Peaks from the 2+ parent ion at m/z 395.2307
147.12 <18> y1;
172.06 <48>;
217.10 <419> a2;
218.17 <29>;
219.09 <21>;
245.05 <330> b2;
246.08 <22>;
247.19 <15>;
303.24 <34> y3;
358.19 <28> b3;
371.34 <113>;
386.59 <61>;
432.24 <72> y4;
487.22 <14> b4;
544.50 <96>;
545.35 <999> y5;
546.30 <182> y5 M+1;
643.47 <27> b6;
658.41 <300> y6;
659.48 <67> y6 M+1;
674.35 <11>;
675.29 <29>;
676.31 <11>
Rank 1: MLLEGVK
Confidence: confident
Competing matches: none
Modified residues: none
Formula: C35H64N8O10S
Theoretical neutral mass: 788.4466 Da
Mass error: +0.3 ppm
Share of listed intensity explained: 85%
Cleavages seen: 5 of 6
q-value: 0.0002
Protein match: (R)-2-hydroxy-4-methylpentanoate CoA-transferase (hadA, Q5U921)
Species: Clostridioides difficile
Precursor neutral mass: 788.447 Da

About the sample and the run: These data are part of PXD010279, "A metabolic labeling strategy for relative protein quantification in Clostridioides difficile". Sample organism: Clostridioides difficile 630. Experimental condition: strain: 630Δerm; material: cells; extract: cytosolic protein fraction; medium: brain heart infusion (BHI) complex medium; time: late exponential phase; internal standard: 15N-labelled cells grown on 15N-CDCM. Digestion protease: trypsin. Tandem mass spectra were obtained on LTQ Orbitrap Velos by means of CID fragmentation. Fragments were measured at unit resolution, so match them within 0.5 m/z.